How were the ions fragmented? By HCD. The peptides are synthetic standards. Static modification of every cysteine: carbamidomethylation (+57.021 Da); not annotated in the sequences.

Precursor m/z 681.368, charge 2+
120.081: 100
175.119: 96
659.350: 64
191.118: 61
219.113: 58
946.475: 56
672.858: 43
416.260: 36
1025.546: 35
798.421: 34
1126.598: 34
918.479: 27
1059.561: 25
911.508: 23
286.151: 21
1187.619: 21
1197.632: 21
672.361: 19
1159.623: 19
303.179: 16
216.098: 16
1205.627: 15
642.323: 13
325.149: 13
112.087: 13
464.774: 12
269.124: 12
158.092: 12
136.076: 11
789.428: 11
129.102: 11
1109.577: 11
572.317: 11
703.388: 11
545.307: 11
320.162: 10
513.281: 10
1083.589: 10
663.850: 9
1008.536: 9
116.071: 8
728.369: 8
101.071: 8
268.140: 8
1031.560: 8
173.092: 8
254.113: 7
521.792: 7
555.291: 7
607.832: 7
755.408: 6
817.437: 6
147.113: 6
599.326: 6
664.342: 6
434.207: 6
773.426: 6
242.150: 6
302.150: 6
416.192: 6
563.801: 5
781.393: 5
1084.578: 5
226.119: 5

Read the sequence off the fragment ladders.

From precursor m/z 681.368 and charge 2+, the neutral mass comes to 1360.721 Da.

Series: y; read from: C-terminus; start: water plus a proton (19.018):
y1 175.119: +156.101 = R
y2 303.179: +128.060 = Q
y3 416.260: +113.081 = L/I
y4 545.307: +129.047 = E
y5 659.350: +114.043 = N
From the end of the y ladder to the whole peptide (MH+): 702.38 = an unread stretch

b series, N-terminal end first, starting from the mass of a proton (1.007):
b2 219.113: +218.106 = possibly A + F
b3 320.162: +101.049 = T
b4 434.207: +114.045 = N
b6 703.388: +269.181 = possibly L/I + R
b7 817.437: +114.049 = N
b8 946.475: +129.038 = E
b9 1059.561: +113.086 = L/I
b10 1187.619: +128.058 = Q
Taking water and the last b ion from MH+ leaves 156.10 = R

Partial sequence: [218.106 Da]TN[269.181 Da]NELQR. Each L may be isoleucine.

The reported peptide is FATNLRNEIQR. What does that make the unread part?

- FA: calculated 218.106, observed 218.106
- LR: calculated 269.185, observed 269.181
Calculated mass 1360.721 Da; observed 1360.721 Da.

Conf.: 99%
Peak annotations: F immonium = 120.081, y1 = 175.119, y5 = 659.350, a2 = 191.118, b2 = 219.113, b8 = 946.475, precursor-NH3^2+ = 672.858, y3 = 416.260, y8-NH3 = 1025.546, y6-NH3 = 798.421, y9-NH3 = 1126.598, a8 = 918.479, b9 = 1059.561, y7-NH3 = 911.508, y2-NH3 = 286.151, b10 = 1187.619, y10-NH3 = 1197.632, precursor-H2O^2+ = 672.361, a10 = 1159.623, y2 = 303.179, int(TN) = 216.098, y5-NH3 = 642.323, R-NH3 immonium = 112.087, y7^2+ = 464.774, y1-NH3 = 158.092, y9^2+ = 572.317, b6 = 703.388, y4 = 545.307, b3 = 320.162, y8-NH3^2+ = 513.281, Q immonium = 101.071, a9 = 1031.560, int(AT) = 173.092, y8^2+ = 521.792, y10^2+ = 607.832, b7 = 817.437, y10-NH3^2+ = 599.326, b4 = 434.207, int(IQ) = 242.150, b3-H2O = 302.150, b4-H2O = 416.192, y9-NH3^2+ = 563.801